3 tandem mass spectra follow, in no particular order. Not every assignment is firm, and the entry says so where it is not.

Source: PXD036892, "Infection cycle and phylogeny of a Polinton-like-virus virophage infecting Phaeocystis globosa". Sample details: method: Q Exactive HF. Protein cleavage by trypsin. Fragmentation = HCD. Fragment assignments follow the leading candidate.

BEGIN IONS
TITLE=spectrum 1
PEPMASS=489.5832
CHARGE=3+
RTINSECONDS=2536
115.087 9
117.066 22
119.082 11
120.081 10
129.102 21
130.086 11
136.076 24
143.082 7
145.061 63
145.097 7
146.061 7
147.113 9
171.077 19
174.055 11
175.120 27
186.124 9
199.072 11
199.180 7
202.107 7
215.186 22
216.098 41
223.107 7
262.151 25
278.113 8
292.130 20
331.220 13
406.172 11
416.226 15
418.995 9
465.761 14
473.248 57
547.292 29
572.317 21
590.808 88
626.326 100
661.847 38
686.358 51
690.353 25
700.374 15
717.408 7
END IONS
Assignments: 175.12 y1 +R; 416.23 b4; 473.25 b5 +G; 700.37 b8 +GLG; 626.33 b7-NH3; 136.08 immonium Y
Leading candidate: SATRGGLGYDAIER as its M+1 isotope
Estimated confidence: 35%
Competing matches: other (65%)

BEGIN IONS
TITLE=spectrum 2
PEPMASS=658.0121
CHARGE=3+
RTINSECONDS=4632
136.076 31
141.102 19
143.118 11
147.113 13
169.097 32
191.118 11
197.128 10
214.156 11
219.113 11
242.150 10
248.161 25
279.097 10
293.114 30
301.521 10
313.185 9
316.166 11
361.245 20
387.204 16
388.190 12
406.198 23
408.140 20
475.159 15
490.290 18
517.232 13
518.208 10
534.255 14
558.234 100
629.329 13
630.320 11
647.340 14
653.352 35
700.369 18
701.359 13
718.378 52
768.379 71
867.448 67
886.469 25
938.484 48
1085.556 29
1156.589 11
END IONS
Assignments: nothing assigned
Leading candidate: not identified

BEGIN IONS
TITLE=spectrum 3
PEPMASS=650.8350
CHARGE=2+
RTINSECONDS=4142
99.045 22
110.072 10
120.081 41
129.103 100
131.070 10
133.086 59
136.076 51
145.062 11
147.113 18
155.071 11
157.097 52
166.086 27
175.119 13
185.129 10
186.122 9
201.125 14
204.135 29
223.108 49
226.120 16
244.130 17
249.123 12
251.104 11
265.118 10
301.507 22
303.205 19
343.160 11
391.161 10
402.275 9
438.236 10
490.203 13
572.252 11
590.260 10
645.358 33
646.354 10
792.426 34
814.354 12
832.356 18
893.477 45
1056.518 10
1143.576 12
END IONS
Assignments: 147.11 y1 +K; 204.14 y2 +G; 303.21 y3 +V; 402.28 y4 +V; 645.36 y7 +GAD; 792.43 y8 +F; 893.48 y9 +T; 1143.58 y11 +SY; 157.10 b2 +GV; 244.13 b3 +S; 186.12 y2-H2O; 438.24 y9-H2O²⁺; 226.12 b3-H2O; 129.10 a2; 223.11 internal-SY-CO; 249.12 internal-TF; 251.10 internal-SY; 265.12 internal-YT; 343.16 internal-GADV; 391.16 internal-FGAD; 120.08 immonium F; 136.08 immonium Y
Leading candidate: GVSYTFGADVVGK as its M+1 isotope
Estimated confidence: 99%
Formula: C59H90N14O19